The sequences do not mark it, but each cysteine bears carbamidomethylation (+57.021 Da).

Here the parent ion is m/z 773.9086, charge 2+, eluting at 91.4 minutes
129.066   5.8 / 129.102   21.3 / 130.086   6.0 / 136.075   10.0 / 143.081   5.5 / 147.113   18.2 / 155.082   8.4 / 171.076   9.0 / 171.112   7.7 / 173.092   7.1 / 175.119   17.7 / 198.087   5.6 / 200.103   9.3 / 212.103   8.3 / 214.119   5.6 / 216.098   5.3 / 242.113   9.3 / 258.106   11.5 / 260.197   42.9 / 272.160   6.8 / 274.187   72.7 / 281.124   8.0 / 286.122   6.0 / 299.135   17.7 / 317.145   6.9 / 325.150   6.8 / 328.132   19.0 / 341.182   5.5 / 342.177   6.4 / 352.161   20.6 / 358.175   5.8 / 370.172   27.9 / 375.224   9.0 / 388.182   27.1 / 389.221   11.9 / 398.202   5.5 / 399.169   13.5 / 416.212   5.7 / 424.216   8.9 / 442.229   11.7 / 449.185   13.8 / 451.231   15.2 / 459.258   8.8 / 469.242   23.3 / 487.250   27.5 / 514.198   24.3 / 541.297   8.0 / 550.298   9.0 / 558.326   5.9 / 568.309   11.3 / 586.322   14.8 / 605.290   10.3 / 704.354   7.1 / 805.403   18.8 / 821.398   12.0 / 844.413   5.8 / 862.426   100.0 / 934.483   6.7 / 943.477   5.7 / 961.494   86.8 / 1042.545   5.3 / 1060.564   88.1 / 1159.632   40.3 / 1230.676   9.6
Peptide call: AGSTAVVVGTVTDDVR
Assignment confidence: confident
Alternatives: none
Backbone bonds with an ion: 12 of 15; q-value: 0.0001; Source protein: Large ribosomal subunit protein uL15/eL18 domain-containing protein (A0A674GE45); Position in protein: 76-91; Taxon: Taeniopygia guttata
Identified fragments:
129.066   5.8 [b2] / 129.102   21.3 [?] / 130.086   6.0 [?] / 136.075   10.0 [?] / 143.081   5.5 [?] / 147.113   18.2 [?] / 155.082   8.4 [internal TA-H2O] / 171.076   9.0 [?] / 171.112   7.7 [internal AV] / 173.092   7.1 [internal TA] / 175.119   17.7 [y1] / 198.087   5.6 [b3-H2O] / 200.103   9.3 [?] / 212.103   8.3 [?] / 214.119   5.6 [?] / 216.098   5.3 [b3] / 242.113   9.3 [?] / 258.106   11.5 [?] / 260.197   42.9 [?] / 272.160   6.8 [internal TAV] / 274.187   72.7 [y2] / 281.124   8.0 [?] / 286.122   6.0 [?] / 299.135   17.7 [b4-H2O] / 317.145   6.9 [b4] / 325.150   6.8 [?] / 328.132   19.0 [?] / 341.182   5.5 [?] / 342.177   6.4 [?] / 352.161   20.6 [?] / 358.175   5.8 [?] / 370.172   27.9 [b5-H2O] / 375.224   9.0 [?] / 388.182   27.1 [b5] / 389.221   11.9 [?] / 398.202   5.5 [?] / 399.169   13.5 [?] / 416.212   5.7 [?] / 424.216   8.9 [?] / 442.229   11.7 [?] / 449.185   13.8 [?] / 451.231   15.2 [?] / 459.258   8.8 [a6] / 469.242   23.3 [b6-H2O] / 487.250   27.5 [b6] / 514.198   24.3 [?] / 541.297   8.0 [?] / 550.298   9.0 [?] / 558.326   5.9 [a7] / 568.309   11.3 [b7-H2O] / 586.322   14.8 [b7] / 605.290   10.3 [y5] / 704.354   7.1 [y6] / 805.403   18.8 [y7] / 821.398   12.0 [?] / 844.413   5.8 [y8-H2O] / 862.426   100.0 [y8] / 934.483   6.7 [?] / 943.477   5.7 [y9-H2O] / 961.494   86.8 [y9] / 1042.545   5.3 [y10-H2O] / 1060.564   88.1 [y10] / 1159.632   40.3 [y11] / 1230.676   9.6 [y12]

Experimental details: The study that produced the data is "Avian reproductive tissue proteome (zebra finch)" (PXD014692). Species of origin: Taeniopygia guttata. Recorded for this sample: run type: fraction series; extract: RIPA buffer protein extract, SDS-PAGE in-gel tryptic digest. Proteolysis: trypsin. These are HCD spectra acquired on Q Exactive.